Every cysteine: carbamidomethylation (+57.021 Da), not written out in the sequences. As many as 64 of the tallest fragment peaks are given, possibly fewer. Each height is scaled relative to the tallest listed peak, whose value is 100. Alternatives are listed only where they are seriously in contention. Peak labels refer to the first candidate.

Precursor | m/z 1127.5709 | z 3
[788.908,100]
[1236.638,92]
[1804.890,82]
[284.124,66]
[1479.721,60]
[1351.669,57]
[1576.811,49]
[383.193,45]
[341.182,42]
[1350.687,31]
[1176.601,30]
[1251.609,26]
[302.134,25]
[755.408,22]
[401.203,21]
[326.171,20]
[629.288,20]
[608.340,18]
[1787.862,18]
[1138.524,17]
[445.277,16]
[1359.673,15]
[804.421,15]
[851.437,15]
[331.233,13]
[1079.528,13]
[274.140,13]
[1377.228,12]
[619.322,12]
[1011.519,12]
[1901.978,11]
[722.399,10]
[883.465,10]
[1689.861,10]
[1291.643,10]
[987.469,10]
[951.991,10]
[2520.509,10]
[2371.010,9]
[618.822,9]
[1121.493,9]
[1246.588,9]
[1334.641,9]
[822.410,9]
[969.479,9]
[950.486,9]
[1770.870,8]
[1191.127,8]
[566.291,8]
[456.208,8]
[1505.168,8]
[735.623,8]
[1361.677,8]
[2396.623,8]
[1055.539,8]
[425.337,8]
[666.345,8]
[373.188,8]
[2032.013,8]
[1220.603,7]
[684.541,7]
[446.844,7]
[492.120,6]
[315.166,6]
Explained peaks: 331.233 is y3 +LAK | 445.277 is y4 +N | 608.340 is y5 +Y | 755.408 is y6 +F | 883.465 is y7 +Q | 1011.519 is y8 +Q | 1236.638 is y10 +PQ | 618.822 is y10++ | 1351.669 is y11 +D | 1576.811 is y13 +PK | 788.908 is y13++ | 1901.978 is y16 +PLD | 302.134 is b3 +[Acetyl]-SAT | 401.203 is b4 +V | 629.288 is b6 +NN | 1138.524 is b10 | 1251.609 is b11 +L | 1350.687 is b12 +V | 1479.721 is b13 +E | 1689.861 is b15 +PL | 1804.890 is b16 +D | 1334.641 is y11-NH3 | 284.124 is b3-H2O | 383.193 is b4-H2O | 1121.493 is b10-NH3 | 1787.862 is b16-NH3 | 274.140 is a3 | 315.166 is internal TVN | 326.171 is internal VEP | 341.182 is internal DPK | 373.188 is internal PFQ | 456.208 is internal DPKD | 566.291 is internal PKDPQ | 666.345 is internal PLDPKD | 722.399 is internal PFQHLV | 619.322 is y10++ M+1
Proposed peptide: [Acetyl]-SATVNNPFQHLVEPLDPKDPQQQFYNLAK (99%)
Modified residues: acetylation on the N-terminus; Theoretical neutral mass: 3379.6837 Da; Precursor error: +2.1 ppm; Precursor neutral mass: 3379.691 Da; Residues the ladder does not order: S1-T3, P7-H10, P14-L15, P17-K18, P20-Q21, L27-K29

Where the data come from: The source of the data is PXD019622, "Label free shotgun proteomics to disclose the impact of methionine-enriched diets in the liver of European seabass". Material from Dicentrarchus labrax was analysed. Recorded for this sample: material: liver; time: 85 days of feeding. The digest was prepared with trypsin. Instrument for these spectra: Q Exactive.